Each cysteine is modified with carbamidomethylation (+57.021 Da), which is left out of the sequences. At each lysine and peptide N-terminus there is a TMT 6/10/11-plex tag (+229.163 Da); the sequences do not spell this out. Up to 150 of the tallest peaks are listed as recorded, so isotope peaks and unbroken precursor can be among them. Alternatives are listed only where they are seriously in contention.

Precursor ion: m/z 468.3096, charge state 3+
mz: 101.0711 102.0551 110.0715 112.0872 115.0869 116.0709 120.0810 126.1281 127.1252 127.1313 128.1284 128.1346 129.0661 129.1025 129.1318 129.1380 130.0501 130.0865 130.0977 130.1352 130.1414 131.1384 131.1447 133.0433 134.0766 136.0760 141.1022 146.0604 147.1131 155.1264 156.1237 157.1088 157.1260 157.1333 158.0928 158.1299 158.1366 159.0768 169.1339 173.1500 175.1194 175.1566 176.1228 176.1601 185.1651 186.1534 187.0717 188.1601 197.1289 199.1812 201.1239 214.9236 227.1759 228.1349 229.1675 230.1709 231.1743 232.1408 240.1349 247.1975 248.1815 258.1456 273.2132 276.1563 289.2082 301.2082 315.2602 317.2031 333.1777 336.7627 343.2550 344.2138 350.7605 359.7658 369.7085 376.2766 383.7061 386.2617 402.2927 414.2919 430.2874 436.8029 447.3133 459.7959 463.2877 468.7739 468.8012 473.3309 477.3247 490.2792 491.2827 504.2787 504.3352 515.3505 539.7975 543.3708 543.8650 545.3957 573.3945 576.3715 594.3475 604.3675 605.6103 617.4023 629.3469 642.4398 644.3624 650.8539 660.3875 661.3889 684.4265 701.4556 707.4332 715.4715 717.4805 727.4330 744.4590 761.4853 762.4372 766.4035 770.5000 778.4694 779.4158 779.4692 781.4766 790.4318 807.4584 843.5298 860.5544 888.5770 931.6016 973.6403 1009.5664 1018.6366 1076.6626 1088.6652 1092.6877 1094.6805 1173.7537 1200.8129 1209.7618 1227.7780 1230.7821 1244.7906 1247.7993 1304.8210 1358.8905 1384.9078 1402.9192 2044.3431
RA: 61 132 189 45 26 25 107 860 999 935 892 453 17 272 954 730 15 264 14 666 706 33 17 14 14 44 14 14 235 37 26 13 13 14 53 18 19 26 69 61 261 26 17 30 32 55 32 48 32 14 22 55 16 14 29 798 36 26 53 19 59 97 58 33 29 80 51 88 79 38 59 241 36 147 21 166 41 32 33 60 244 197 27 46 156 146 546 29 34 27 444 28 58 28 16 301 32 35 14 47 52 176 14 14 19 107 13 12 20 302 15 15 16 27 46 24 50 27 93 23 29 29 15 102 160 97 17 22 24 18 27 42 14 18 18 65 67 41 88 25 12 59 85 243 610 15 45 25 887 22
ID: SLLVQTKR, probability 90%
Elemental formula: C57[13C]8H117N15[15N]2O16
Calculated monoisotopic mass: 1401.9073 Da
Precursor mass error: -0.3 ppm
Explained intensity: 56%
Backbone bonds with an ion: 6 of 7
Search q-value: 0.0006
Source protein: Large ribosomal subunit protein uL3 (RPL3, P39023)
Residues: 350-357
Taxon: Homo sapiens
Neutral mass: 1401.907 Da
Annotation:
101.0711: Q immonium
112.0872: R-NH3 immonium
126.1281: reporter ion
127.1252: reporter ion
127.1313: reporter ion
128.1284: reporter ion
128.1346: reporter ion
129.1318: reporter ion
129.1380: reporter ion
130.1352: reporter ion
130.1414: reporter ion
131.1384: reporter ion
131.1447: reporter ion
157.1088: y(1)-H2O
158.0928: y(1)-NH3
175.1194: y(1)
176.1228: y(1) isotope
230.1709: whole tag
231.1743: whole tag isotope
289.2082: a(1)
317.2031: b(1)
402.2927: a(2)
430.2874: b(2)
515.3505: y(2)-NH3
543.3708: b(3)
543.8650: y(7)^2+
642.4398: b(4)
744.4590: y(4)-NH3
761.4853: y(4)
770.5000: b(5)
843.5298: y(5)-NH3
860.5544: y(5)
973.6403: y(6)
1402.9192: parent

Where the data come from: The origin of the sample is Homo sapiens. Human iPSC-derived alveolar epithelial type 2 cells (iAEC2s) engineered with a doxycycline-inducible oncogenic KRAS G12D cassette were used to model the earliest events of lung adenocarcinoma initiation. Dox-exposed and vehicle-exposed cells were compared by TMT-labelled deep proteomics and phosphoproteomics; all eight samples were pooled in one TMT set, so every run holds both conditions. Sample conditions: strain: iPSC line with NKX2-1 GFP and SFTPC tdTomato reporters; material: iPSC-derived alveolar epithelial type 2 cells; genotype: doxycycline-inducible KRAS G12D in AAVS1; extract: whole proteome; tmt mix: doxycycline vs vehicle. The digesting enzyme was trypsin. Data were collected on Q Exactive HF-X. These are deconvoluted peaks, so an ion of higher charge, the precursor included, can appear at its 1+ m/z.